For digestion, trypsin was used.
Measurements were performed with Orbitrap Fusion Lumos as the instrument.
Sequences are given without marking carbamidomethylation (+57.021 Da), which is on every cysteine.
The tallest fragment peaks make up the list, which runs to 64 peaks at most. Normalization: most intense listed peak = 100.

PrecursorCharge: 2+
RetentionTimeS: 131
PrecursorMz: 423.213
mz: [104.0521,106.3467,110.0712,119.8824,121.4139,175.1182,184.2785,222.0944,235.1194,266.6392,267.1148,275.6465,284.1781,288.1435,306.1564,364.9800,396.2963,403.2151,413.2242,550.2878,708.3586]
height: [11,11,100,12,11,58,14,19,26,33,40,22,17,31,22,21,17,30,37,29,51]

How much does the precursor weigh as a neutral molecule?
Computed: 844.411 Da. Method: (m/z − 1.00728) × 2.

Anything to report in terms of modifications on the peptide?
No modification to report.

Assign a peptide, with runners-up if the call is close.
HPAHPMR
Posterior probability: 0.95

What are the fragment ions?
[(175.1182, "y1+"), (403.2151, "y3+"), (708.3586, "y6+"), (235.1194, "b2+"), (306.1564, "b3+"), (288.1435, "b3-H2O+"), (104.0521, "imm. M"), (110.0712, "imm. H")]